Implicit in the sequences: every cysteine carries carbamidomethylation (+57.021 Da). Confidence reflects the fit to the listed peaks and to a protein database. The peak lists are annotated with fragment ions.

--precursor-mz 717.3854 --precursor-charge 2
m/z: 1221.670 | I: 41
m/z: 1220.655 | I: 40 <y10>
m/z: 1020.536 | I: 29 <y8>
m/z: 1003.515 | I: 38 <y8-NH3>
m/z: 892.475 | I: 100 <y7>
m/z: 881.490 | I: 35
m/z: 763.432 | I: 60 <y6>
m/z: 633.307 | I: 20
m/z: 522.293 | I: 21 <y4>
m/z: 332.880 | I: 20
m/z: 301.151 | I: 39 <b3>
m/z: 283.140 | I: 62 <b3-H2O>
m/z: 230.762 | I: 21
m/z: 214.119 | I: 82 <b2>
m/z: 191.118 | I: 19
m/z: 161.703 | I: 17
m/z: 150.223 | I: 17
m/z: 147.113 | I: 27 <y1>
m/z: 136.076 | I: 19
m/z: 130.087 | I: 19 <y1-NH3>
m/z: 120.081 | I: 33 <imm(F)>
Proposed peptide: VNSLQELQDFIK
Estimated confidence: 99%
Modified residues: none | Chemical formula: C64H104N16O21 | Calculated monoisotopic mass: 1432.7562 Da | Precursor mass error: +0.0 ppm | Cleavages seen: 7 of 11 | Protein: Ribonuclease (LOC113497958, A0A7E5VZ87) | Protein's organism: Trichoplusia ni | Specificity: one end was not made by the enzyme | Order not shown by the fragments: V1-N2, L7-Q8, D9-I11

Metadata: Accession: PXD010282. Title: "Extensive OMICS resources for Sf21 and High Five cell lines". Organisms in this study: Spodoptera frugiperda and Trichoplusia ni. Sample details: strain: High Five; material: cells; extract: tryptic peptides, high pH reversed-phase prefractionated; method: MaxQuant Andromeda peak list, HCD FTMS. The peptides result from digestion with trypsin. Fragment m/z values are singly charged equivalents where a charge could be assigned, and as recorded otherwise.